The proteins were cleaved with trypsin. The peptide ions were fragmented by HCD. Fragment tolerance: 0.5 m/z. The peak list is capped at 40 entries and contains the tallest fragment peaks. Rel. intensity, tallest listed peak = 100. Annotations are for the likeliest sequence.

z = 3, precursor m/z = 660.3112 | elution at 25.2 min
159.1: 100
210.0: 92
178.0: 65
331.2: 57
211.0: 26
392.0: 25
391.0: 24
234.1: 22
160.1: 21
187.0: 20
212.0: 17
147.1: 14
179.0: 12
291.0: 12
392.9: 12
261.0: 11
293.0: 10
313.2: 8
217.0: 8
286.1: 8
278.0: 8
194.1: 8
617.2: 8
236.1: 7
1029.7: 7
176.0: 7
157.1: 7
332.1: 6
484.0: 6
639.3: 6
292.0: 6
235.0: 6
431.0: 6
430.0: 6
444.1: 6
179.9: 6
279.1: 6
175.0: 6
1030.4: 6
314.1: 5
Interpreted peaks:
ion	m/z
y1	147.1
y2	234.1
y3	331.2
y4	444.1
y9	1029.7
b2	187.0
y3-18	313.2
a2	159.1
Call: SVSSEETDDNKQNTLPSK
Confidence: 90%
Mods: none
Theoretical neutral mass: 1977.9127 Da
Mass error: -0.5 ppm
Explained intensity: 34%
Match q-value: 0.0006
Cleavage: one end was not made by the enzyme
Order taken from the database: S1-V2, S3-D9, N10-T14